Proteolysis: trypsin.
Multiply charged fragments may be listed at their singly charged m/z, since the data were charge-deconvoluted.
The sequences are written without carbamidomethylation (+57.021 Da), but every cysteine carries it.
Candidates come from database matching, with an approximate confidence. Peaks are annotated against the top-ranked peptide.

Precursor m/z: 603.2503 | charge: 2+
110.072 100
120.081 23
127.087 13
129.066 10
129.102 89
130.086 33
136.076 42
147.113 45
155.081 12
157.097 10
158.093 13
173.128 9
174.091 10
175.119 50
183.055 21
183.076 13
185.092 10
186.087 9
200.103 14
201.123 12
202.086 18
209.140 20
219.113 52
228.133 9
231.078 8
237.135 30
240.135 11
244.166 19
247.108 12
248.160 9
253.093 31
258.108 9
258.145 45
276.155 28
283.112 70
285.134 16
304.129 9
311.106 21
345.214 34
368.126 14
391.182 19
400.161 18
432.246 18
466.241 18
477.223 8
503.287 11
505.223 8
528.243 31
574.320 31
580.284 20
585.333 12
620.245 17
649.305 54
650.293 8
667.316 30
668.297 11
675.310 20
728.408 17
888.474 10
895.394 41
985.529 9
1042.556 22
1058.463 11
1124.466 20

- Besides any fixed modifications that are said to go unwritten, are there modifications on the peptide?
  Yes. To report: oxidation on M1.

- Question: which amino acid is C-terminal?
  Lysine, i.e. K.

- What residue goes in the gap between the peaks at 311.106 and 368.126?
  The residue matching the gap of 57.020 is glycine (G), residue mass 57.021.

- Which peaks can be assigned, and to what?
  147.113: y1 +K
276.155: y2 +E
391.182: y3 +D
528.243: y4 +H
675.310: y5 +F
895.394: y7 +GY
1058.463: y8 +Y
311.106: b2 +M[Oxidation]Y
368.126: b3 +G
129.102: y1-H2O
130.086: y1-NH3
258.145: y2-H2O
247.108: b2-CH4SO
304.129: b3-CH4SO
283.112: a2
400.161: internal FHD
505.223: internal GYFH
110.072: Imm-H
120.081: Imm-F
136.076: Imm-Y

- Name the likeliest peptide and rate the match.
  1. M[Oxidation]YGYFHDEK, 99%

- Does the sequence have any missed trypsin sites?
  It has none.

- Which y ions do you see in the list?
  y1, y2, y3, y4, y5, y7 and y8.

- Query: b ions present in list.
  b2 and b3.

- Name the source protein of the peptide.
  Aurora kinase (LOC118267187, A0A2H1VUQ0, Spodoptera frugiperda), residues 142 to 150; number of other genes with the same peptide: 1.